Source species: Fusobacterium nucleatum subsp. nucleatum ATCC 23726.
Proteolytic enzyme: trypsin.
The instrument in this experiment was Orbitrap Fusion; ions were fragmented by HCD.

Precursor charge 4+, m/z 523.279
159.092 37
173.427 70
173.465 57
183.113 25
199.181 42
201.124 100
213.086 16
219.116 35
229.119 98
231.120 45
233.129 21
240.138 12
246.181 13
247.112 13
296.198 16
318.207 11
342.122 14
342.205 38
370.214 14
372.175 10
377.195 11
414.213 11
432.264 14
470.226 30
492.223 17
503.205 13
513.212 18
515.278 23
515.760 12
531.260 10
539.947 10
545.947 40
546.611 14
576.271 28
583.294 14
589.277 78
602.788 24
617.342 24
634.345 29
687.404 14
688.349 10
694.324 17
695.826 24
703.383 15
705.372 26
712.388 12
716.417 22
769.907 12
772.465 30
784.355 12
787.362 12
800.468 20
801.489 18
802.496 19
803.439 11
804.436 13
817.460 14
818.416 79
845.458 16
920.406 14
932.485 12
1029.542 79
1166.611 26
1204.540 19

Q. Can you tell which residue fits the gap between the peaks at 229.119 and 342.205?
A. Gap: 113.086 | Match: leucine or isoleucine (L/I) | Residue mass: 113.084

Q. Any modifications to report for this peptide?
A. No, nothing to report.

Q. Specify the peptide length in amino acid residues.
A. Number of residues: 18.

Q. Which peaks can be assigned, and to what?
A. 159.09 imm. W, 201.12 a2, 229.12 b2, 246.18 y2, 342.21 b3, 432.26 y3, 470.23 PDEK internal, 515.28 y9^2, 545.95 y14^3, 617.34 y5, 703.38 y12-H2O^2, 712.39 y12^2, 716.42 y6, 818.42 y14^2, 845.46 y7, 932.49 y8, 1029.54 y9, 1166.61 y10

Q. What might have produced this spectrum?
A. LDLIPDEKHPSEVANWVK (prob. 99%)